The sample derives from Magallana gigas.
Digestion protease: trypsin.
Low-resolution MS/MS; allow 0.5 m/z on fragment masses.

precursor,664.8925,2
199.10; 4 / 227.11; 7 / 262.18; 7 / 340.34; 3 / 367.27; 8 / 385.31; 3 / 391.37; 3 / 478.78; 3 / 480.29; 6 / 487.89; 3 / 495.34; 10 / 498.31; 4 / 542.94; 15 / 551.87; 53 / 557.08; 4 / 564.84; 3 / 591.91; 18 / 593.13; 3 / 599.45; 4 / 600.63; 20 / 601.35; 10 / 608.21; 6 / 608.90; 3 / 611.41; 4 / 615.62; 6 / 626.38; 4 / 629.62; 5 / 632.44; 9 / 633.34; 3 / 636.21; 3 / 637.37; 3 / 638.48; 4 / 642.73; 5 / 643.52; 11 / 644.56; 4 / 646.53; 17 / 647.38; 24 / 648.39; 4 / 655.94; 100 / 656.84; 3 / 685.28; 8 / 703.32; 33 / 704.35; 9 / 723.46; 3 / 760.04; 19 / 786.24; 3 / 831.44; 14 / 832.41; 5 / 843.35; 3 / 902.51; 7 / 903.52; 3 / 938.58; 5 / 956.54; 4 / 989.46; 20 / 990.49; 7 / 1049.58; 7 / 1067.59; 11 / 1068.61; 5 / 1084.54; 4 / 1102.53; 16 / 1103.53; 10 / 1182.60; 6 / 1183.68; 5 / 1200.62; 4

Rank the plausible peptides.
- IIISAKPSKEDK [near certain]

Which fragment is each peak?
{"a2": 199.10, "b2": 227.11, "y2": 262.18, "b3": 340.34, "b5-H2O": 480.29, "y9(2+)": 495.34, "b5": 498.31, "y10-H2O(2+)": 542.94, "y10(2+)": 551.87, "b11(2+)": 591.91, "b6": 626.38, "parent-H2O(2+)": 655.94, "y6-H2O": 685.28, "y6": 703.32, "y6 isotope": 704.35, "b7": 723.46, "y7": 831.44, "y7 isotope": 832.41, "y8": 902.51, "y8 isotope": 903.52, "b9": 938.58, "y9": 989.46, "y9 isotope": 990.49, "b10-H2O": 1049.58, "b10": 1067.59, "b10 isotope": 1068.61, "y10-H2O": 1084.54, "y10": 1102.53, "y10 isotope": 1103.53, "b11": 1182.60, "b11 isotope": 1183.68}

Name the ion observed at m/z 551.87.
The peak at m/z 551.87 is the ion y10(2+), which here means the last 10 residues (ISAKPSKEDK), charge 2+.

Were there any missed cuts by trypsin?
1 missed: after K9.